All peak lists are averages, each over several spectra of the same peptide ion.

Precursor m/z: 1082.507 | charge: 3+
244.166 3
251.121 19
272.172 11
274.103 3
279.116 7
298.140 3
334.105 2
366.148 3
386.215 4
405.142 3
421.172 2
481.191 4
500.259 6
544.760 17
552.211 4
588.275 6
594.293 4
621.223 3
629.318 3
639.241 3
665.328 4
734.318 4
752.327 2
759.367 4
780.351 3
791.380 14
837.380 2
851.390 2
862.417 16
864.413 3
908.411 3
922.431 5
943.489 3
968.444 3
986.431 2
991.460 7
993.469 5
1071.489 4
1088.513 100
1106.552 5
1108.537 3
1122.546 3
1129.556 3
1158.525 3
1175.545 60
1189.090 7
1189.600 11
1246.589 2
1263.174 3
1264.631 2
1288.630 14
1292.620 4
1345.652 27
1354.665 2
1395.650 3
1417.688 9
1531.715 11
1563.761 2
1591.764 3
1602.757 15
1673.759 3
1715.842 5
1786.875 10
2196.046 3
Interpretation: SDASIYAFLSM[+15.9949]EQAIADAGLSPEAYQNNPR, probability 0.99
PTMs: oxidation on M11
Molecular formula: C140H213N37O50S
Matched intensity: 68%
From protein: 3-oxoacyl-[acyl-carrier-protein] synthase 1 (fabB, P0A953)
Protein positions: 69-98
Assigned peaks:
y2 272.172
b3 274.103
internal-PEA 298.140
y3 386.215
internal-M[+15.9949]EQ 405.142
y4 500.259
y9++ 544.760
y10++ 588.275
y6 791.380
b8-H2O 837.380
y7 862.417
y8 991.460
y9-NH3 1071.489
y9 1088.513
y10-NH3 1158.525
y10 1175.545
y11 1288.630
y12 1345.652
b13-CH4SO 1395.650
y14 1531.715
y15 1602.757
y16 1715.842
y17 1786.875

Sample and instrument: Taxon: Escherichia coli. Method used for fragmentation: HCD.